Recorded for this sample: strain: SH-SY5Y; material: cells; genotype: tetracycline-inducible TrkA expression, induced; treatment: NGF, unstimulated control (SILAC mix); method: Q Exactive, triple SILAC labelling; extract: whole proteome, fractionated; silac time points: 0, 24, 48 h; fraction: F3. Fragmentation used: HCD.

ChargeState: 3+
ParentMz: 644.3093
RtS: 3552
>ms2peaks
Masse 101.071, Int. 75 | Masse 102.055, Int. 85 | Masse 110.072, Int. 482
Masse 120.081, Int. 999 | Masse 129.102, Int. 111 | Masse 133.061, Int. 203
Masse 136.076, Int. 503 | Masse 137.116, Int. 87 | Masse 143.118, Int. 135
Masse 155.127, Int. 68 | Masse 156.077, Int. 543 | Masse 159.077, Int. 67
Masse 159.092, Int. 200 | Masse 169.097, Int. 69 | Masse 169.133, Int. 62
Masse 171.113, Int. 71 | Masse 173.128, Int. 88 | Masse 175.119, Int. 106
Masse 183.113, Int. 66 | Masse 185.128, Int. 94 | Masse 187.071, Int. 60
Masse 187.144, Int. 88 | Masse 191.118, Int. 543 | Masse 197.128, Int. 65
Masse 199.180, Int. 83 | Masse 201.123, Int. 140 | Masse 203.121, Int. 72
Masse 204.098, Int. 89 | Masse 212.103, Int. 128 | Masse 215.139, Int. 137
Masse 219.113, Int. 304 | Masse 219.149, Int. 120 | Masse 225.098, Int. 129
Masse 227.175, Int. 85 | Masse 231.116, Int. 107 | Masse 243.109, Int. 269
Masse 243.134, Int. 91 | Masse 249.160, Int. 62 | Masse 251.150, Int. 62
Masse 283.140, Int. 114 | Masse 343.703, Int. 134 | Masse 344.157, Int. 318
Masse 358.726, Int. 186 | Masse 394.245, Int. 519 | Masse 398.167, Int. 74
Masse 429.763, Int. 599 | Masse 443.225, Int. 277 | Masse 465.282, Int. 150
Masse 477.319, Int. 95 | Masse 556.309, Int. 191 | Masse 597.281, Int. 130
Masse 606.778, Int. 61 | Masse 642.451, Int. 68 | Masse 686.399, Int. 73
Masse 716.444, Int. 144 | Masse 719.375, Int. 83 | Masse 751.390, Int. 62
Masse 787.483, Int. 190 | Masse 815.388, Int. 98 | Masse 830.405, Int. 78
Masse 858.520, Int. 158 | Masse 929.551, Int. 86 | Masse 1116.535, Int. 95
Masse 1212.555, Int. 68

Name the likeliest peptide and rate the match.
* AFLM(ox)QHAPANDYLVTSH (0.99)

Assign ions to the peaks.
| m/z | ion |
|---|---|
| 101.071 | Imm-Q |
| 110.072 | Imm-H |
| 120.081 | Imm-F |
| 136.076 | Imm-Y |
| 156.077 | y1 |
| 169.097 | AP internal |
| 173.128 | VT-CO internal |
| 183.113 | VT-H2O internal |
| 191.118 | a2 |
| 201.123 | VT internal |
| 219.113 | b2 |
| 225.098 | y2-H2O |
| 243.109 | y2 |
| 283.140 | PAN internal |
| 344.157 | y3 |
| 398.167 | PAND internal |
| 443.225 | y4 |
| 556.309 | y5 |
| 606.778 | b11++ |
| 719.375 | y6 |
| 751.390 | b7-CH4SO |
| 815.388 | b7 |
| 1116.535 | y10 |
| 1212.555 | b11 |

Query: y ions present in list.
y1, y2, y3, y4, y5, y6 and y10.